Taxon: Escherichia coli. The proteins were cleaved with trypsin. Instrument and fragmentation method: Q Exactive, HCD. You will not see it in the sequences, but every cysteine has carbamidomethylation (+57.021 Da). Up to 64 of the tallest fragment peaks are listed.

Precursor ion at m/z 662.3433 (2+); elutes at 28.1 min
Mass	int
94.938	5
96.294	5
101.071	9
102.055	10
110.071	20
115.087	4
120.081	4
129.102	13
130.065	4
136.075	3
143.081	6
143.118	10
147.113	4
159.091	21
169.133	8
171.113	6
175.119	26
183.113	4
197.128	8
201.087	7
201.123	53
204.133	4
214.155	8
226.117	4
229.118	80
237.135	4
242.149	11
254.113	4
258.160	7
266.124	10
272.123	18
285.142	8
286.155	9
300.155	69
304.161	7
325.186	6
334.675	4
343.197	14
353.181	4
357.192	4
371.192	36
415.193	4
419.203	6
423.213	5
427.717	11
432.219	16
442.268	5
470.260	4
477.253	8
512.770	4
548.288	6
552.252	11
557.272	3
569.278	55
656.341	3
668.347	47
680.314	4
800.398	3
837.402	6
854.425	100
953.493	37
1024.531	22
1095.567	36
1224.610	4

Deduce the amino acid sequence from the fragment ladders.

Since the precursor at m/z 662.3433 has charge 2+, its neutral mass is 1322.672 Da.

In the y series, reading runs from the C-terminus and begins at water plus a proton (19.018):
y1 175.119: +156.101 = R
y2 304.161: +129.042 = E
y3 432.219: +128.058 = Q
y4 569.278: +137.059 = H
y5 668.347: +99.069 = V
y6 854.425: +186.078 = W
y7 953.493: +99.068 = V
y8 1024.531: +71.038 = A
y9 1095.567: +71.036 = A
y10 1224.610: +129.043 = E
Remainder from the last y ion to MH+: 99.07 = V

b ladder, read from the N-terminal end, beginning with a proton (1.007):
b2 229.118: +228.111 = possibly D + L/I, or E + V, or M + P (order not shown)
b3 300.155: +71.037 = A
b4 371.192: +71.037 = A
b5 470.260: +99.068 = V
b6 656.341: +186.081 = W

Spectrum assigned to VEAAVWVHQER (calc. 1322.673 Da).

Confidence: 99%
Labelled peaks: 175.119 y1+; 304.161 y2+; 432.219 y3+; 569.278 y4+; 668.347 y5+; 334.675 y5++; 854.425 y6+; 427.717 y6++; 953.493 y7+; 477.253 y7++; 1024.531 y8+; 512.770 y8++; 1095.567 y9+; 548.288 y9++; 1224.610 y10+; 229.118 b2+; 300.155 b3+; 371.192 b4+; 470.260 b5+; 656.341 b6+; 415.193 y3-NH3+; 552.252 y4-NH3+; 837.402 y6-NH3+; 419.203 y6-NH3++; 353.181 b4-H2O+; 201.123 a2+; 343.197 a4+; 442.268 a5+; 115.087 internal-AA-CO; 143.081 internal-AA; 143.118 internal-AV-CO; 171.113 internal-AV; 201.087 internal-EA; 237.135 internal-VH; 242.149 internal-AAV; 254.113 internal-EAA-H2O; 258.160 internal-VW-CO; 266.124 internal-HQ; 272.123 internal-EAA; 286.155 internal-VW; 357.192 internal-AVW; 423.213 internal-WVH; 101.071 imm Q; 102.055 imm E; 110.071 imm H; 159.091 imm W